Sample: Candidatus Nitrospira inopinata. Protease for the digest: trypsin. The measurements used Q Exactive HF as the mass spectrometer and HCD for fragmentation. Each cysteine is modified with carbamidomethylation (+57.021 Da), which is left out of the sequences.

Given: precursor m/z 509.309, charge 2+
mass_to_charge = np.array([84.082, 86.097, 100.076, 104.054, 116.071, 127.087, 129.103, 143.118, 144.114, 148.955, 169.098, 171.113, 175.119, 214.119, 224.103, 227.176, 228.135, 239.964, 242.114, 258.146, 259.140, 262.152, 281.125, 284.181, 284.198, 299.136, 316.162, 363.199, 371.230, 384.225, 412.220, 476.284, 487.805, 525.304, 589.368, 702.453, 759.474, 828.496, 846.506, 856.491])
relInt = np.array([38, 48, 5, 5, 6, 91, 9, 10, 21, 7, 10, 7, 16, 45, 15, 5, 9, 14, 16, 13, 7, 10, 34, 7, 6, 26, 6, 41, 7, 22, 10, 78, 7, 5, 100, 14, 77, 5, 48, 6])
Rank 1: (+43.01)-KSGLLLTSR
Match probability: 70%
Next best: K(+43.01)SGLLLTSR [15%]
Protein match: Beta sliding clamp (dnaN, A0A0S4KQC7)
Location: 238-246
Species: Candidatus Nitrospira
Fragment ions (top candidate): 84.082 is imm. K-NH3, 86.097 is imm. L/I, 143.118 is internal GL-CO, 144.114 is a1, 171.113 is internal GL, 175.119 is y1, 227.176 is internal LL, 242.114 is b2-NH3, 258.146 is internal SGL, 259.140 is b2, 262.152 is y2, 284.198 is internal GLL, 299.136 is b3-NH3, 316.162 is b3, 363.199 is y3, 371.230 is internal SGLL, 412.220 is b4-NH3, 476.284 is y4, 525.304 is b5-NH3, 589.368 is y5, 702.453 is y6, 759.474 is y7, 828.496 is y8-H2O, 846.506 is y8